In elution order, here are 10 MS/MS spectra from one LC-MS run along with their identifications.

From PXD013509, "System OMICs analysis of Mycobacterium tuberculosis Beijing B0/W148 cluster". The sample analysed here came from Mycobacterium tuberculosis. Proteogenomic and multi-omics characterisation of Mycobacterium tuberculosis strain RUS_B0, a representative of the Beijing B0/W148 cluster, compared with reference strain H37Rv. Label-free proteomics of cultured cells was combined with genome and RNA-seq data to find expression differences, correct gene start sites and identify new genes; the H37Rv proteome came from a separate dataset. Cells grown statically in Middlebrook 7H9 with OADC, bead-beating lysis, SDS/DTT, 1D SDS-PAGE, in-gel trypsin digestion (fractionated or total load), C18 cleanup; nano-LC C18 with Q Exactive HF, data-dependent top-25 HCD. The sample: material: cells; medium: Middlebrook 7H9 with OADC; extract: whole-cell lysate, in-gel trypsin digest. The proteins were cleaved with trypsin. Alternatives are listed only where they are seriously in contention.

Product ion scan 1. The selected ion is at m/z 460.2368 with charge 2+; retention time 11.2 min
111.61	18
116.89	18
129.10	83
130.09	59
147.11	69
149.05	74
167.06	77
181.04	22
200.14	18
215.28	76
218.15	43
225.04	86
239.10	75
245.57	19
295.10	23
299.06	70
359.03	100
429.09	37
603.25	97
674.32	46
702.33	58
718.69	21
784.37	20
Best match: ERDAMVAK
Confidence: 0.90
Identified fragments: 147.11 -> y1, 218.15 -> y2, 603.25 -> b5, 702.33 -> b6, 129.10 -> y1-H2O, 130.09 -> y1-NH3, 200.14 -> y2-H2O

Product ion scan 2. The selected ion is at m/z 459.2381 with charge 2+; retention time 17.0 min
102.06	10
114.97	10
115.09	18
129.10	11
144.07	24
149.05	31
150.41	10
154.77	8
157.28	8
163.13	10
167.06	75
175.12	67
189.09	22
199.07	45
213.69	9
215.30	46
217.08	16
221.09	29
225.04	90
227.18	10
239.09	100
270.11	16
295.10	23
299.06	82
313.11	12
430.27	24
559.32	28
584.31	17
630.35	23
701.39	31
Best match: DTAAEIAAR
Confidence: 0.99
Identified fragments: 175.12 -> y1, 430.27 -> y4, 559.32 -> y5, 630.35 -> y6, 701.39 -> y7, 217.08 -> b2, 199.07 -> b2-H2O, 270.11 -> b3-H2O, 189.09 -> a2

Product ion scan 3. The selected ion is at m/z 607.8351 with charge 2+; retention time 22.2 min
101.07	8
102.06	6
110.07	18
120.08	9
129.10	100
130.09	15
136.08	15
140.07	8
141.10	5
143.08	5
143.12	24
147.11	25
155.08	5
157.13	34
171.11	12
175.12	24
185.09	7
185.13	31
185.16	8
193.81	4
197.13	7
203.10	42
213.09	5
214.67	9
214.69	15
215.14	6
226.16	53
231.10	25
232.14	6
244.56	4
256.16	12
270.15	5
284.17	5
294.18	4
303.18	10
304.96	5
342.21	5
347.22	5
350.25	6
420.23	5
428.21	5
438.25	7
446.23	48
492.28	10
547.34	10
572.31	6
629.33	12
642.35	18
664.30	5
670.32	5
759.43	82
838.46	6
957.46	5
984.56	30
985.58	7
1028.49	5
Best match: TEPKPDLSSLK
Confidence: 0.99
Identified fragments: 147.11 -> y1, 347.22 -> y3, 547.34 -> y5, 759.43 -> y7, 984.56 -> y9, 231.10 -> b2, 129.10 -> y1-H2O, 130.09 -> y1-NH3, 213.09 -> b2-H2O, 203.10 -> a2, 102.06 -> imm(E)
Further peaks fit a co-eluting peptide: ALAAEDPVPSDK [z=2] - 185.13 -> b2, 256.16 -> b3, 446.23 -> y4, 642.35 -> y6, 1028.49 -> y10

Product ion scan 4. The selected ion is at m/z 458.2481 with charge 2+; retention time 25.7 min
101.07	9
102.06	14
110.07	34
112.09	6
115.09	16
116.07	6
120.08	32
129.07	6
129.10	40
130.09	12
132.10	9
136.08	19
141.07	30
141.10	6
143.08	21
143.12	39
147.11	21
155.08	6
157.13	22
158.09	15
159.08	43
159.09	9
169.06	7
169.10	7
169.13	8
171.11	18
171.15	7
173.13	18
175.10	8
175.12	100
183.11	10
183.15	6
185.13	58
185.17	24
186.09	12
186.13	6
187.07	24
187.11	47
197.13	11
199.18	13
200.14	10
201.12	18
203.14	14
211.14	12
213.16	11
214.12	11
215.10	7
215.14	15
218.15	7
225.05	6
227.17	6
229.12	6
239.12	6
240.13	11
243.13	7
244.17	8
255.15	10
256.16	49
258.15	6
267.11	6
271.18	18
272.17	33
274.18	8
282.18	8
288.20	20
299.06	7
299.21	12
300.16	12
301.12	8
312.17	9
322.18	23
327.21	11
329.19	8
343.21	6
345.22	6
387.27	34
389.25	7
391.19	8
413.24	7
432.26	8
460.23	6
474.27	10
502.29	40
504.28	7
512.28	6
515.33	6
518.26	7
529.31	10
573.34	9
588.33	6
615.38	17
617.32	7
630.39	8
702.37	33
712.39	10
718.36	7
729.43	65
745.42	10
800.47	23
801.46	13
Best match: GENLDVIR
Confidence: 0.99
Identified fragments: 175.12 -> y1, 288.20 -> y2, 387.27 -> y3, 502.29 -> y4, 615.38 -> y5, 729.43 -> y6, 187.07 -> b2, 301.12 -> b3, 158.09 -> y1-NH3, 271.18 -> y2-NH3, 243.13 -> y4-NH3²⁺, 712.39 -> y6-NH3, 169.06 -> b2-H2O, 159.08 -> a2, 102.06 -> imm(E), 112.09 -> imm(R-NH3)

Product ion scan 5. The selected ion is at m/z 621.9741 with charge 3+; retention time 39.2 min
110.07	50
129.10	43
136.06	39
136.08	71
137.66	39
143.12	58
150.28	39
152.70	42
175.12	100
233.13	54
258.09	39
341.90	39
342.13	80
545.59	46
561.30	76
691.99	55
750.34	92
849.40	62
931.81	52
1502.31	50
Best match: YLSRDDVPEDIVASER
Confidence: 0.90
Identified fragments: 175.12 -> y1, 561.30 -> y5, 750.34 -> b6, 849.40 -> b7, 342.13 -> int PED, 136.08 -> imm(Y)

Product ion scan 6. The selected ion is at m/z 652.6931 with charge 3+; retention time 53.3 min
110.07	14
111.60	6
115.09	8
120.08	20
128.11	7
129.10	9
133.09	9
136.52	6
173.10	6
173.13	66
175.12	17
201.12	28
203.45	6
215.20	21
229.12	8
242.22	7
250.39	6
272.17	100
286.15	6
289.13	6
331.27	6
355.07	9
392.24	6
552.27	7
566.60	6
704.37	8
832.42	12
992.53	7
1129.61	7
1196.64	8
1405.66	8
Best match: TVLDTALLHQVIAGHDPR
Confidence: 0.90
Identified fragments: 175.12 -> y1, 272.17 -> y2, 992.53 -> y9, 1129.61 -> y10, 201.12 -> b2, 173.13 -> a2, 229.12 -> int LD, 110.07 -> imm(H)

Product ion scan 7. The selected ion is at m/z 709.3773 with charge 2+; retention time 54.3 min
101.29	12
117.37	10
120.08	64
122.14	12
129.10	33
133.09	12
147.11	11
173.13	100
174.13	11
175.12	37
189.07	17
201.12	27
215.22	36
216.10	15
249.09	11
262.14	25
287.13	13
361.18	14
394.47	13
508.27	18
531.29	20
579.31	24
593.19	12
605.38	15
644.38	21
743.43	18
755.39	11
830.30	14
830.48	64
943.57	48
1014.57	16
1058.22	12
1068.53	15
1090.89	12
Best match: GMTNAISVLAVADR
Confidence: 0.99
Identified fragments: 175.12 -> y1, 361.18 -> y3, 531.29 -> y5, 644.38 -> y6, 743.43 -> y7, 830.48 -> y8, 943.57 -> y9, 189.07 -> b2

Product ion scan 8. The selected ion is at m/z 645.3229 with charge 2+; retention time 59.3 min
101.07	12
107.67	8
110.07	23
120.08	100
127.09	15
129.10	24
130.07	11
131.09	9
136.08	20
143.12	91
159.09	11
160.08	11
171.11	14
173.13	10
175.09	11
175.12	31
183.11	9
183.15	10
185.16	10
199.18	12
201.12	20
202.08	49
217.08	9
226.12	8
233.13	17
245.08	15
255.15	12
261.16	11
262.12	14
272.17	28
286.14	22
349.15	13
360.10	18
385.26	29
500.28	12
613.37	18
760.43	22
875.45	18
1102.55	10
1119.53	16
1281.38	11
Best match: GIDEDFLDLPR
Confidence: 0.99
Identified fragments: 175.12 -> y1, 272.17 -> y2, 385.26 -> y3, 500.28 -> y4, 613.37 -> y5, 760.43 -> y6, 875.45 -> y7, 1119.53 -> y9, 171.11 -> b2, 286.14 -> b3, 255.15 -> y2-NH3, 143.12 -> a2, 217.08 -> int DE-CO, 245.08 -> int DE, 261.16 -> int FL, 360.10 -> int DED, 120.08 -> imm(F)

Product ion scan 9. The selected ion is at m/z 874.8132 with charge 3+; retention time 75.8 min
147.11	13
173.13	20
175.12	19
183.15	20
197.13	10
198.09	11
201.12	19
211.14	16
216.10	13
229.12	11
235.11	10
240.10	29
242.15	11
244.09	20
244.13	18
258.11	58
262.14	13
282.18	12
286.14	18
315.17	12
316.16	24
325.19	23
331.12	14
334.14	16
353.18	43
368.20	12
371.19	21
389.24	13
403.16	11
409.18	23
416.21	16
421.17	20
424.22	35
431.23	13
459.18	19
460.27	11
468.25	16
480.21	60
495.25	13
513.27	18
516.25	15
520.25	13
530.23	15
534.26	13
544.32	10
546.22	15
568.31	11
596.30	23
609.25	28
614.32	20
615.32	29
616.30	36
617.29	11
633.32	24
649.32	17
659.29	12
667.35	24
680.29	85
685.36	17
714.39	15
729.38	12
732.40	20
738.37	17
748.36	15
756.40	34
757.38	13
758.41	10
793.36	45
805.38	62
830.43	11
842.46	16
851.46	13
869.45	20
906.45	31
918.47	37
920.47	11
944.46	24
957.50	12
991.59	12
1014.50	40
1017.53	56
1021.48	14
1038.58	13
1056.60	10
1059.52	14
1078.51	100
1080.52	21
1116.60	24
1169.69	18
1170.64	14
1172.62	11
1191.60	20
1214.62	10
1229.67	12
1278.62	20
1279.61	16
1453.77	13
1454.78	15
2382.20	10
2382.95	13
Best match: RPFAIQELTLPLALDGEDVIGQAR
Confidence: 0.90
Identified fragments: 175.12 -> y1, 431.23 -> y4, 544.32 -> y5, 758.41 -> y7, 944.46 -> y9, 1059.52 -> y10, 1453.77 -> y14, 842.46 -> b7, 1056.60 -> b9, 1169.69 -> b10, 869.45 -> y8-H2O, 568.31 -> b5-NH3, 1038.58 -> b9-H2O, 1116.60 -> b21-NH3²⁺, 1454.78 -> y14 isotope

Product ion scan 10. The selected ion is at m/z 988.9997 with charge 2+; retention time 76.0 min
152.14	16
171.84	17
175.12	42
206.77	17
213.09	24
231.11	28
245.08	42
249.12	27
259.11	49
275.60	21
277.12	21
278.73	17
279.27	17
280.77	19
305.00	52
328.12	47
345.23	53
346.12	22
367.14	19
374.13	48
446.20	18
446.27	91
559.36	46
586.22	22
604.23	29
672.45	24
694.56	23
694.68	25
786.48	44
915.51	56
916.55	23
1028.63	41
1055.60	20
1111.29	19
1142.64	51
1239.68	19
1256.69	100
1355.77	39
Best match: EFDETVNNLENLITGLR
Confidence: 0.99
Identified fragments: 175.12 -> y1, 345.23 -> y3, 446.27 -> y4, 559.36 -> y5, 672.45 -> y6, 786.48 -> y7, 915.51 -> y8, 1028.63 -> y9, 1142.64 -> y10, 1256.69 -> y11, 1355.77 -> y12, 277.12 -> b2, 1239.68 -> y11-NH3, 259.11 -> b2-H2O, 374.13 -> b3-H2O, 604.23 -> b5-H2O, 249.12 -> a2, 245.08 -> int DE, 328.12 -> int DET-H2O, 346.12 -> int DET